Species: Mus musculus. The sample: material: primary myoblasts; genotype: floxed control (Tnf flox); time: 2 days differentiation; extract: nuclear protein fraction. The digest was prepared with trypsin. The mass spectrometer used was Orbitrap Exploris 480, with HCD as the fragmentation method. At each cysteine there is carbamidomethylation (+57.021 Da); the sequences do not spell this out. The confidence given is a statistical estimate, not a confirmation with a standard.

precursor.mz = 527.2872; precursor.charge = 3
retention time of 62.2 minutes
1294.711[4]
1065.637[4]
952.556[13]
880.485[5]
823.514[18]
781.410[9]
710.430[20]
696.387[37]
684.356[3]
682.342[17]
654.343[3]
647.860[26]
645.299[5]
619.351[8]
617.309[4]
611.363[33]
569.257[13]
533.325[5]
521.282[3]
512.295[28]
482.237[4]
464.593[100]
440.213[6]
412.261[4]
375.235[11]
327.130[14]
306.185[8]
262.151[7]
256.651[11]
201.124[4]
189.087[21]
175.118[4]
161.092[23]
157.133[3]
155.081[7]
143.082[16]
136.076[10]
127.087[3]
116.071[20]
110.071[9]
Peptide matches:
- STPGGDLELVVHLSR (0.99)
PTMs: none | Elemental formula: C68H114N20O23 | Intensity explained: 82% | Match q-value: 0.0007 | Measured neutral mass: 1578.840 Da
Explained peaks:
mz,ion
464.593,y13+++
696.387,y13++
611.363,y5
512.295,y4
647.860,y12++
161.092,a2
189.087,b2
710.430,y6
823.514,y7
327.130,int(PGGD)
569.257,int(PGGDLE)
952.556,y8
375.235,y3
256.651,y4++
110.071,imm. H
306.185,y5++
619.351,y11++
155.081,int(PG)
262.151,y2
440.213,int(PGGDL)
533.325,y9++
175.118,y1
201.124,int(LS)
1294.711,y12
412.261,y7++
1065.637,y9
127.087,int(PG-CO)
521.282,parent-H2O+++